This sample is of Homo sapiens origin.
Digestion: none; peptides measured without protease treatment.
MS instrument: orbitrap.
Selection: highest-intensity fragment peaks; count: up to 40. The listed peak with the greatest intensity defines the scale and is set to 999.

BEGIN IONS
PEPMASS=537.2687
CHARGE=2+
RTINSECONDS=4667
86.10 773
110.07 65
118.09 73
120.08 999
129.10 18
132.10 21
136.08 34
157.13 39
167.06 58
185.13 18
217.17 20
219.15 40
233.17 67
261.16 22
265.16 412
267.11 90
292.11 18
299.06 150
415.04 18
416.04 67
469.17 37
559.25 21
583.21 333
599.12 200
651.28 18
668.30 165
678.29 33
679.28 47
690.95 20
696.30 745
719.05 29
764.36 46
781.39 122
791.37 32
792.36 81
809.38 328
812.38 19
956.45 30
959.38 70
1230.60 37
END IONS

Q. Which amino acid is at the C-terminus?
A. Valine, symbol V.

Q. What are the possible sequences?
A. {"HESDNLLFV": "99%"}

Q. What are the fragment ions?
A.
immonium F	120.08
immonium L/I	86.10
b6	696.30
y2	265.16
b5	583.21
b7	809.38
a6	668.30
a7	781.39
b2	267.11
b7-NH3	792.36
y1	118.09
int. LF-CO	233.17
immonium H	110.07
b6-NH3	679.28
b4	469.17
b6-H2O	678.29
b7-H2O	791.37
b8	956.45
int. LF	261.16
b5++	292.11

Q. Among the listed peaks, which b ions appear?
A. b2, b4, b5, b6, b7 and b8.

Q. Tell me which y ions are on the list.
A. y1 and y2.